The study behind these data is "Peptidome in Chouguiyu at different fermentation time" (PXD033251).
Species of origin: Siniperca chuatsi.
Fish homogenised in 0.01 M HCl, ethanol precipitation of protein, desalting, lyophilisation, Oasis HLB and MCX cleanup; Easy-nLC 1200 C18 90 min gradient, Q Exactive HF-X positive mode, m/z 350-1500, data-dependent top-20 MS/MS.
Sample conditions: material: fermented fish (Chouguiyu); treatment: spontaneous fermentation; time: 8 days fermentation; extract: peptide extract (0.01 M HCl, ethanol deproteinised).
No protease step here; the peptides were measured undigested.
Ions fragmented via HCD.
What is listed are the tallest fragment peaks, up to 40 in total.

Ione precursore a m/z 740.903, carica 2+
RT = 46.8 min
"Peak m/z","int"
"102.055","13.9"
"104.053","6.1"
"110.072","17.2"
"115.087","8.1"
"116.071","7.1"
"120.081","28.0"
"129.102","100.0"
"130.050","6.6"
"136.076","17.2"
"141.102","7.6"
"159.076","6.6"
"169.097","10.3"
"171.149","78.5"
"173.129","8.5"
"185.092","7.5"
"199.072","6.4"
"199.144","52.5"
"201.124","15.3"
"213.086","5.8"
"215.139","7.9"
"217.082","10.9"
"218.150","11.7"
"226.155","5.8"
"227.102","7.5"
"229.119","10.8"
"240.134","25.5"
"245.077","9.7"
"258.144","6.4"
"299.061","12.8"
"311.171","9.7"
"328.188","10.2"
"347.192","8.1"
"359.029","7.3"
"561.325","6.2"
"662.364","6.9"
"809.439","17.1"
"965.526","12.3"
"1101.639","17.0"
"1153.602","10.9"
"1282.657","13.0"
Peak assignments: 218.150 = y2, 347.192 = y3, 561.325 = y5, 662.364 = y6, 809.439 = y7, 965.526 = y9, 1153.602 = y11, 1282.657 = y12, 199.144 = b2, 328.188 = b3, 201.124 = y2-NH3, 171.149 = a2, 159.076 = int(TG), 199.072 = int(ES-H2O), 215.139 = int(TI), 217.082 = int(ES), 229.119 = int(VE), 240.134 = int(EK-H2O), 258.144 = int(EK), 102.055 = immonium E, 120.081 = immonium F
Best match: VVESTGVFTTIEKA (99%)
Modifications: none
Elemental formula: C66H109N15O23
Calculated mass: 1479.7821 Da
Intensity explained: 57%
Cleavages seen: 8 of 13
Protein: Glyceraldehyde-3-phosphate dehydrogenase (D7RF66)
Precursor neutral mass: 1479.791 Da
Order taken from the database: S4-T5, G6-V7, T10-I11, K13-A14